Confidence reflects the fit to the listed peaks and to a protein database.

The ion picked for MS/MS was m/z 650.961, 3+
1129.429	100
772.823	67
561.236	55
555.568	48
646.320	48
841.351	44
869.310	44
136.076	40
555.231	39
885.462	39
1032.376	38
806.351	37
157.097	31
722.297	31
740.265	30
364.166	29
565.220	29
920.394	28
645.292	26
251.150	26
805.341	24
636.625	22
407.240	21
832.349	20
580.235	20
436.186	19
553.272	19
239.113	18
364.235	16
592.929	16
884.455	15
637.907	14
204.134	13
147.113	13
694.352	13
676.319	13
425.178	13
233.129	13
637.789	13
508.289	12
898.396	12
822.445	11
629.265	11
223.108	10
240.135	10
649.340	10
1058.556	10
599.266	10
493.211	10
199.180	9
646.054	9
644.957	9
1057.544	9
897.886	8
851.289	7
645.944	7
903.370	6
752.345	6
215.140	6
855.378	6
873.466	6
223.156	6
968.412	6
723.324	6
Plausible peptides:
  RIHTGEKPYEC(+57.02)SEC(+57.02)GK	0.80
  RLHTGEKPYEC(+57.02)SEC(+57.02)GK	0.10
Neutral mass: 1949.861 Da
Assigned peaks for the first candidate:
147.113 y(1)
204.134 y(2)
364.166 y(3)
493.211 y(4)
580.235 y(5)
740.265 y(6)
869.310 y(7)
1032.376 y(8)
1129.429 y(9)
565.220 y(9)^2+
629.265 y(10)^2+
722.297 y(12)^2+
772.823 y(13)^2+
841.351 y(14)^2+
561.236 y(14)^3+
897.886 y(15)^2+
508.289 b(4)
694.352 b(6)
822.445 b(7)
851.289 y(7)-H2O
832.349 y(14)-H2O^2+
644.957 p-H2O^3+
645.292 p-NH3^3+
223.156 internal-IH-CO
239.113 internal-HT
251.150 internal-IH
425.178 internal-HTGE
136.076 imm Y

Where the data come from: Sample source (organism): Homo sapiens. For these spectra the fragmentation method was HCD.